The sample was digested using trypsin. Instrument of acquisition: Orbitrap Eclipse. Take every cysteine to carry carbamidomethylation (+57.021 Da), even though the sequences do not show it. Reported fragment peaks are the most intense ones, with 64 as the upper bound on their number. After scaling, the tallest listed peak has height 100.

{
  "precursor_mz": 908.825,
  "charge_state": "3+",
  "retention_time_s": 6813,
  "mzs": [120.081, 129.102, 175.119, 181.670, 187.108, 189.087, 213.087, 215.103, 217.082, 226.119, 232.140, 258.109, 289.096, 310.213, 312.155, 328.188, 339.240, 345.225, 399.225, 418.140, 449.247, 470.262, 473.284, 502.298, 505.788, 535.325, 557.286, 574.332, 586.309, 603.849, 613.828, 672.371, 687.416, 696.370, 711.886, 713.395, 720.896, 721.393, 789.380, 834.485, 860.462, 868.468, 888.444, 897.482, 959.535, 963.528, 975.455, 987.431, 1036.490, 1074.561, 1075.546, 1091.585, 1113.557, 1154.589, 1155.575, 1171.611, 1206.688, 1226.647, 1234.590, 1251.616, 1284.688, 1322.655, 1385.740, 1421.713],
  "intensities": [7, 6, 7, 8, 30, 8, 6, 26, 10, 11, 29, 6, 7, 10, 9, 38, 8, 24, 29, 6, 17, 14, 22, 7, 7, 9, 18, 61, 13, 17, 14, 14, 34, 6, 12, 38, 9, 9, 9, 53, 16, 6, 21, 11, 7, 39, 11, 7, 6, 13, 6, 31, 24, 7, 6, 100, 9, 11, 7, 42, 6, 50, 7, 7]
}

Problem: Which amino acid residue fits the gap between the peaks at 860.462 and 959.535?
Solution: The gap amounts to 99.073; the matching residue is valine (V) at residue mass 99.068.

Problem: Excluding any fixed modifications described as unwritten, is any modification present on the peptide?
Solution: No, none.

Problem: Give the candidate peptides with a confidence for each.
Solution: SEPLKFDAPQLLTLPDVFPNGLANK
Confidence: 99%

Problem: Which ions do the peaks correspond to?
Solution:
ion	m/z
F immonium	120.081
y1-H2O	129.102
a2	189.087
b2	217.082
internal-PDV	312.155
internal-PLK	339.240
y5	502.298
b10^2	557.286
y11^2	586.309
b11^2	613.828
internal-PLKFDA	672.371
y7-NH3	696.370
b13-H2O^2	711.886
y7	713.395
b13^2	720.896
b13^2 isotope	721.393
y8	860.462
b8	888.444
y9	959.535
y10	1074.561
b10	1113.557
y11-NH3	1154.589
y11	1171.611
b11	1226.647
y12	1284.688
y13	1385.740
Likely co-fragmented peptide: DVLAAGDFWGGAGSVACQEFITQLGR/3 at m/z 909.11, with y1 175.119, b2 215.103, y2 232.140, b3 328.188, y3 345.225, b4 399.225, b5 470.262, y4 473.284, y5 574.332, y6 687.416, b8 789.380, y7 834.485, y8 963.528, b9 975.455, y9 1091.585, y10 1251.616, y11 1322.655, y12 1421.713